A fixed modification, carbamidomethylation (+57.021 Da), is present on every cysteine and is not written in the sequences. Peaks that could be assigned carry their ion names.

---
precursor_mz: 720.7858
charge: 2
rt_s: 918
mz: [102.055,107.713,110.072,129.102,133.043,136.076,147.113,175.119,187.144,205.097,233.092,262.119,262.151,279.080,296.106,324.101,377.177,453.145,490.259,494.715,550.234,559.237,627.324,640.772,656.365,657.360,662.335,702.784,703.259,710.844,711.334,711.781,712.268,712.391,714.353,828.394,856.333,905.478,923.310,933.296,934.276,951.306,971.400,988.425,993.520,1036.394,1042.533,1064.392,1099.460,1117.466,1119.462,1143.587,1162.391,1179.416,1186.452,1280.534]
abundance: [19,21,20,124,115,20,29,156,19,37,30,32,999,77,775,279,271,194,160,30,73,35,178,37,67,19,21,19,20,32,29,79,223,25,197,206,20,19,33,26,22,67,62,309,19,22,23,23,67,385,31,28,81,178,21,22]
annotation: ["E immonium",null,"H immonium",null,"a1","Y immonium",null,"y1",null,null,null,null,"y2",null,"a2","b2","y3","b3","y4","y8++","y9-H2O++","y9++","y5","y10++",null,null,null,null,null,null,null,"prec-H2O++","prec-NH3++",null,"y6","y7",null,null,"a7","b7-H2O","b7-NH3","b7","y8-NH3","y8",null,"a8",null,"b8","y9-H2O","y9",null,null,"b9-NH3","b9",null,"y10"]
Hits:
- CYECNSHIDSR (secure, 99%)
Modified residues: only the fixed ones
Chemical formula: C56H85N19O22S2
Calculated monoisotopic mass: 1439.5558 Da
Bond coverage: 10 of 10
Source protein: Protein sleepless (A0A7M6UV42)
Residues: 25-35
Taxon: Nasonia vitripennis
Observed mass: 1439.557 Da

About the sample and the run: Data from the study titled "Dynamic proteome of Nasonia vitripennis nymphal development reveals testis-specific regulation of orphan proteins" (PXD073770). Taxonomy: Nasonia vitripennis. The sample was digested using trypsin. Instrument = Q Exactive HF.